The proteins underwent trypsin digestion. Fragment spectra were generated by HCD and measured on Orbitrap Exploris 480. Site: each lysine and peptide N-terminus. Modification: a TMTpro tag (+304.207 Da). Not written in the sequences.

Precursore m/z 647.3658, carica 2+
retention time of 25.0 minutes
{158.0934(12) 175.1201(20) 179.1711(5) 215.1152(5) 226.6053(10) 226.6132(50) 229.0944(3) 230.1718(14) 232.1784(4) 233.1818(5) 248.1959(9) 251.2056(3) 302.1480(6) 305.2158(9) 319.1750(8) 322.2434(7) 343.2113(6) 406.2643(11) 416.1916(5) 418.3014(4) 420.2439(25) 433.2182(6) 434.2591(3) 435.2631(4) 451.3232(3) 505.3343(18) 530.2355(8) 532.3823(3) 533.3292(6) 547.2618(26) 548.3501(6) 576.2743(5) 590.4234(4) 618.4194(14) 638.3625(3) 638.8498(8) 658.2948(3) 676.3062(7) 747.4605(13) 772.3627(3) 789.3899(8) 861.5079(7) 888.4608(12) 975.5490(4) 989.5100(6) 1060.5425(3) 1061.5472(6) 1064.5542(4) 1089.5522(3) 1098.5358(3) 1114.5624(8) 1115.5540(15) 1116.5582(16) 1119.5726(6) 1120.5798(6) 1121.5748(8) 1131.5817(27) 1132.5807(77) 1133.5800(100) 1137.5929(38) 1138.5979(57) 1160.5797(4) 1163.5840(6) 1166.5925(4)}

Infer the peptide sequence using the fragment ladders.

The 2+ precursor ion, m/z 647.3658, has neutral mass 1292.717 Da.

With water plus a proton (19.018) as the starting point, the y ladder from the C-terminus reads:
y1 175.1201: +156.1023 = R
y3 319.1750: +144.0549 = a gap, perhaps G + S
y4 433.2182: +114.0432 = N
y5 547.2618: +114.0436 = N
y6 676.3062: +129.0444 = E
y7 789.3899: +113.0837 = L/I
y8 888.4608: +99.0709 = V
Final y -> MH+: 405.26 = T with the terminal +304.21

Here is the b series, read from the N-terminus and starting from a proton (1.007):
b1 406.2643: +405.2570 = T with the terminal +304.21
b2 505.3343: +99.0700 = V
b3 618.4194: +113.0851 = L/I
b4 747.4605: +129.0411 = E
b5 861.5079: +114.0474 = N
b6 975.5490: +114.0411 = N
Last b -> MH+ - H2O (whole peptide): 300.16 = an unresolved gap

From these steps alone: TVLENN<gap 144.0549>R. L is written for L/I.

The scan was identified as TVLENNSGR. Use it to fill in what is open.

144.0549: SG, 144.053 by calculation
Calculated mass 1292.701 Da; observed 1292.717 Da.

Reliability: almost certain, 99%
Fragment annotation: y1 at 175.1201 | y3 at 319.1750 | y4 at 433.2182 | y5 at 547.2618 | y6 at 676.3062 | y7 at 789.3899 | y8 at 888.4608 | b1 at 406.2643 | b2 at 505.3343 | b3 at 618.4194 | b4 at 747.4605 | b5 at 861.5079 | b6 at 975.5490 | y1-NH3 at 158.0934 | y2-NH3 at 215.1152 | y3-NH3 at 302.1480 | y4-NH3 at 416.1916 | y5-NH3 at 530.2355 | y6-H2O at 658.2948 | y7-NH3 at 772.3627 | a3 at 590.4234 | parent-H2O++ at 638.3625 | parent-NH3++ at 638.8498 | cleaved tag at 305.2158